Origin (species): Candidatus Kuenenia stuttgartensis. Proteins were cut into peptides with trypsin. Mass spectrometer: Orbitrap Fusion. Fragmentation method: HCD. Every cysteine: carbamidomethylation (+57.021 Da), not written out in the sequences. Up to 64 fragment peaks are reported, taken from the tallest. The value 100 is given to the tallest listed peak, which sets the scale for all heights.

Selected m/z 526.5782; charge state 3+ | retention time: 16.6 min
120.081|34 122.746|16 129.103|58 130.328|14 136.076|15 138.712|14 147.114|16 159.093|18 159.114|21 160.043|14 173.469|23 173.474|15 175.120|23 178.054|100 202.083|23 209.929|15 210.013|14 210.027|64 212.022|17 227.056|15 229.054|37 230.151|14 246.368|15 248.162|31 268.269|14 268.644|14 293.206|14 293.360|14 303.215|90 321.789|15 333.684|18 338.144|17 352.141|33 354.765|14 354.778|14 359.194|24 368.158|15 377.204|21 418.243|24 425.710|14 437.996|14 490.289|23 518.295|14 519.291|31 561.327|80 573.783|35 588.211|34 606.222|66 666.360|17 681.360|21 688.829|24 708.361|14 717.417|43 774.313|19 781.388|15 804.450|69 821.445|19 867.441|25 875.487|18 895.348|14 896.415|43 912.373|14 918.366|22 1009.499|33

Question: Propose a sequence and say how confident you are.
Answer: SNTEHIDDFTDKR
Certainty: 99%

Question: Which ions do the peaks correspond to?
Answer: immonium F at 120.08, y1 at 175.12, b2 at 202.08, y2 at 303.22, y5^2+ at 333.68, internal TEH at 368.16, y3 at 418.24, y4 at 519.29, y9^2+ at 573.78, y5 at 666.36, y11^2+ at 688.83, y6 at 781.39, b8-17 at 895.35, y7 at 896.42, b8 at 912.37, y8 at 1009.50